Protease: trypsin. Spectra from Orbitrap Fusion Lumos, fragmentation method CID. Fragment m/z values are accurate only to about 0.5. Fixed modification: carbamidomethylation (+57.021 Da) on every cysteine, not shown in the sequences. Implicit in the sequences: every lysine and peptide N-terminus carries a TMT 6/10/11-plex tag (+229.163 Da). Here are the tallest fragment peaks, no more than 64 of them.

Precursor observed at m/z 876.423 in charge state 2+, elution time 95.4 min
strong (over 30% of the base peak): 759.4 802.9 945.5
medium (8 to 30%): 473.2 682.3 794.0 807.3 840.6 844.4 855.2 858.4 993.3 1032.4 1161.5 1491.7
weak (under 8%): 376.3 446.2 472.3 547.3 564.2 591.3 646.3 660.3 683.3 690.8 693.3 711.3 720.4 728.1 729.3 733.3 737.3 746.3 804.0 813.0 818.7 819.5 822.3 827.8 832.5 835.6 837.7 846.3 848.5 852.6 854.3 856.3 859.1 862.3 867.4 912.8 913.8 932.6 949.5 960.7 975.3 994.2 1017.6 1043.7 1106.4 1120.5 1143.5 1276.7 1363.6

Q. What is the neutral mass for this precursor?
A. The neutral mass is 1750.831 Da, from (m/z − 1.00728) × 2.

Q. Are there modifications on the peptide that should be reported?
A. No.

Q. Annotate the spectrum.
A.
591.3: y5
720.4: y6
807.3: y7
993.3: y9
1106.4: y10
446.2: b2
646.3: b4
759.4: b5
945.5: b7
1032.4: b8
1161.5: b9
1276.7: b10
1363.6: b11
1491.7: b12
975.3: y9-H2O
1143.5: b9-H2O
867.4: parent-H2O++
994.2: y9 13C

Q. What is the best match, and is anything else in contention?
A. SESLIDASEDSQLE
Match probability: 0.99

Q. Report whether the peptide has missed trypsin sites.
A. None were missed.

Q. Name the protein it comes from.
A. UBX domain-containing protein 7 (UBXN7, O94888), residues 278 to 291.